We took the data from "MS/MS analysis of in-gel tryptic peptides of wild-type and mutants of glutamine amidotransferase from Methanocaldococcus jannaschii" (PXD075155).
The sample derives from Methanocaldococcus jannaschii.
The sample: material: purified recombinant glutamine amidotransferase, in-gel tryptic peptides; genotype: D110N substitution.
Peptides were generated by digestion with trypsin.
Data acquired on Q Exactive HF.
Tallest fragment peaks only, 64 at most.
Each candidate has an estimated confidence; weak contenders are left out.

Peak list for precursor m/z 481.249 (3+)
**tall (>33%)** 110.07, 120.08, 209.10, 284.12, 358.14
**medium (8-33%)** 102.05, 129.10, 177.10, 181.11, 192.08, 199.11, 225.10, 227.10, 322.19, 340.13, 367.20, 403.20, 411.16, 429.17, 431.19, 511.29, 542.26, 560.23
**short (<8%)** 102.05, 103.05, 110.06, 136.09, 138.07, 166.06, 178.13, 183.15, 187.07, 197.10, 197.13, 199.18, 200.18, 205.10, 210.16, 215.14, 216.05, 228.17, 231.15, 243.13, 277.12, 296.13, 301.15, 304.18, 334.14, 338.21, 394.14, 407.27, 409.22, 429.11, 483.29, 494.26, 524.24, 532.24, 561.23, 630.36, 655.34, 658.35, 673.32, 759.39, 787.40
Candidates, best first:
1) KVPEGFEILAHSD, 0.99
Calculated monoisotopic mass: 1440.7249 Da | Share of listed intensity explained: 80% | Cleavages seen: 7 of 12 | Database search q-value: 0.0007
Labelled peaks: [(102.05, "immonium E"), (110.07, "immonium H"), (120.08, "immonium F"), (177.10, "int. GF-CO"), (181.11, "int. AH-CO"), (187.07, "int. EG"), (197.10, "int. HS-CO"), (197.13, "int. VP"), (199.11, "int. PE-CO"), (200.18, "a2"), (205.10, "int. GF"), (209.10, "int. AH"), (210.16, "b2-H2O"), (215.14, "int. EI-CO"), (225.10, "int. HS"), (227.10, "int. PE"), (228.17, "b2"), (243.13, "int. EI"), (277.12, "int. FE"), (284.12, "int. PEG"), (296.13, "int. AHS"), (322.19, "int. LAH"), (334.14, "int. EGF"), (340.13, "y3-H2O"), (358.14, "y3"), (409.22, "int. LAHS"), (411.16, "y4-H2O"), (429.17, "y4"), (431.19, "int. PEGF"), (483.29, "a5"), (494.26, "b5-NH3"), (511.29, "b5"), (524.24, "y5-H2O"), (542.26, "y5"), (560.23, "int. PEGFE"), (630.36, "a6"), (655.34, "y6"), (658.35, "b6"), (673.32, "int. PEGFEI"), (787.40, "b7")]